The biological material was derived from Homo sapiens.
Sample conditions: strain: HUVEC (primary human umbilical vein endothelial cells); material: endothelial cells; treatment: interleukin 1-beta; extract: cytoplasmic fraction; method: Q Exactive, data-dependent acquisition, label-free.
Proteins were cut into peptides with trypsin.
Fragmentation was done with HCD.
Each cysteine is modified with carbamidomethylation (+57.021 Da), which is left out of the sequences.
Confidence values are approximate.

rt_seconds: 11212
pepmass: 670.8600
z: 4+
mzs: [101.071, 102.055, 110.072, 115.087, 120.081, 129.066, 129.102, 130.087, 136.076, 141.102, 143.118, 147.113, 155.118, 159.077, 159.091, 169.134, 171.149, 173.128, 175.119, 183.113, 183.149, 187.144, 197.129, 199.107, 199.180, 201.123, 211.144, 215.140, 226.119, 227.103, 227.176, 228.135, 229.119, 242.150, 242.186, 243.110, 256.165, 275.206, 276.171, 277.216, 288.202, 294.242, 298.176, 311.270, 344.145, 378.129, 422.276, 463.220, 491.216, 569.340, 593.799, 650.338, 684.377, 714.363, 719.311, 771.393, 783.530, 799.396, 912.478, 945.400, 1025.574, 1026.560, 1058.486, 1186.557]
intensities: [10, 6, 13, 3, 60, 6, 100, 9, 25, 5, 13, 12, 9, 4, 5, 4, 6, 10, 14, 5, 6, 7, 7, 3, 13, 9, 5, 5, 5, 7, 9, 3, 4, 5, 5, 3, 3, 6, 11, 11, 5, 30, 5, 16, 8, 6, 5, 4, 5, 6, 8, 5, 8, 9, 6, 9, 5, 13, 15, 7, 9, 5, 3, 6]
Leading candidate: (+42.01)-NESKANILNIIEIFENINFQFK, probability 0.90
Modified residues: acetylation on the N-terminus
Chemical formula: C123H190N30O37
Theoretical neutral mass: 2679.3908 Da
Intensity explained: 40%
Bonds covered: 5 of 21
Residues the ladder does not order: N1-I7, N9-E12, F14-F21
Ion assignments: 101.07 [imm Q], 102.06 [imm E], 120.08 [imm F], 129.07 [a(1)], 129.10 [y(1)-18], 130.09 [y(1)-17], 147.11 [y(1)], 276.17 [y(2)-18], 593.80 [y(9)^2+], 650.34 [y(10)^2+], 799.40 [b(7)], 912.48 [b(8)]